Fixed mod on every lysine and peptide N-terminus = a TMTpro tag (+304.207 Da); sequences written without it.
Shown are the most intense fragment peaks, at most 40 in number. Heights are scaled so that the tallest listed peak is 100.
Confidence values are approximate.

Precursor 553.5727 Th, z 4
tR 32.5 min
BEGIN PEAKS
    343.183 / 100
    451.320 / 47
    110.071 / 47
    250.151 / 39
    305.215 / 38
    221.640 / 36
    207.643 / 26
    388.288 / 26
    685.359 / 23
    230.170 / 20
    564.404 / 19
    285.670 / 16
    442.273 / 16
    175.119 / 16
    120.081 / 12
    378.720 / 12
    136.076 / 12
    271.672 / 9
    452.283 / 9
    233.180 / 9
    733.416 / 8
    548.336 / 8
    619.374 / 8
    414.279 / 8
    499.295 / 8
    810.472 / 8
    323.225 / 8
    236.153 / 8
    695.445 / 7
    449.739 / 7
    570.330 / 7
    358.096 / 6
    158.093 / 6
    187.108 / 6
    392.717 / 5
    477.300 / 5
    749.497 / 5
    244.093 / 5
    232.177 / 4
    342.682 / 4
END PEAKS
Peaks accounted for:
110.07: H immonium
221.64: b1(2+)
244.09: internal GAD
250.15: b2(2+)
285.67: b3(2+)
305.22: whole tag
343.18: b4(2+)
392.72: b5(2+)
414.28: a1
442.27: b1
449.74: b6(2+)
451.32: y1
499.30: b2
548.34: internal KD
564.40: y2
570.33: b3
619.37: internal AKD
685.36: b4
695.45: y3
733.42: internal NAKD
810.47: y4
Top hit: HGADVNAKDMLK (99%)
Molecular formula: C78[13C]21H166N20[15N]6O27S; Share of listed intensity explained: 69%; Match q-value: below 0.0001; Protein match: GA-binding protein subunit beta-1 (GABPB1, Q06547); Organism: Homo sapiens

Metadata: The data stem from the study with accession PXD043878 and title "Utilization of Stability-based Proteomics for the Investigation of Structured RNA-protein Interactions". The sample was sourced from Homo sapiens. Recorded for this sample: strain: LNCaP; material: nuclear lysate. The protein sample was treated with trypsin for digestion. The instrument in this experiment was Orbitrap Exploris 480; ions were fragmented by HCD.